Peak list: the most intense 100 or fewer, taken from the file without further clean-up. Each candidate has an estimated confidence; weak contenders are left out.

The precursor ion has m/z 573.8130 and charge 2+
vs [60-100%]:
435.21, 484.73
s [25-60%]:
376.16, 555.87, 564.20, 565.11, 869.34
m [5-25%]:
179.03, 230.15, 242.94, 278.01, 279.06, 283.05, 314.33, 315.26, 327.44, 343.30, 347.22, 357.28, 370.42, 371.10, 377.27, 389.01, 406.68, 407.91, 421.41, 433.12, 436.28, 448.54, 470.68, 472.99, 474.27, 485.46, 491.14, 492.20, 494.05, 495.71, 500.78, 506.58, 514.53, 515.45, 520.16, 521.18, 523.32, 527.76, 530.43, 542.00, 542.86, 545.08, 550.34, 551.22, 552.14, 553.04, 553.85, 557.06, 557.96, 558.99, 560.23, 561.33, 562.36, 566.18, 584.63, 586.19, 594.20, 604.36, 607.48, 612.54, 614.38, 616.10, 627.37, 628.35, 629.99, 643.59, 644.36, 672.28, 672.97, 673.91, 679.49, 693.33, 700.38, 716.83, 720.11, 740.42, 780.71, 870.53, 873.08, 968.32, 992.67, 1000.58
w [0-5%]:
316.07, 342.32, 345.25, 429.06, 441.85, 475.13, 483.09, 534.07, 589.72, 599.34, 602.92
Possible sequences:
1. (tmt)-IFHLEVC(cam) [85%]
Chemical formula: C50[13C]4H84N11[15N]O13S | Error: +0.7 ppm | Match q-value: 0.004 | Measured neutral mass: 1145.611 Da | Residues whose order the peaks leave open: F2-H3
Ions assigned:
* 484.73 = b6²⁺
* 435.21 = b5²⁺
* 565.11 = precursor-H2O²⁺
* 869.34 = b5
* 520.16 = y4
* 968.32 = b6
* 278.01 = y2
* 627.37 = b3
* 740.42 = b4
* 389.01 = y3-H2O
* 179.03 = y1
* 870.53 = b5+i
* 343.30 = b1
* 628.35 = b3+i
* 599.34 = a3

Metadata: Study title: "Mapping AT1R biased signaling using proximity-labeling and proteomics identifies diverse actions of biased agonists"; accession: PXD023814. The origin of the sample is Homo sapiens. Conditions of this sample: material: cells (streptavidin-enriched proximity-labeled proteins); genotype: doxycycline-inducible AT1R-APEX overexpression; extract: biotin-streptavidin enrichment; method: TMT multiplexed labeling, Orbitrap. Digestion of the proteins employed trypsin. Spectra were acquired by CID fragmentation. Low-resolution MS/MS; allow 0.5 m/z on fragment masses.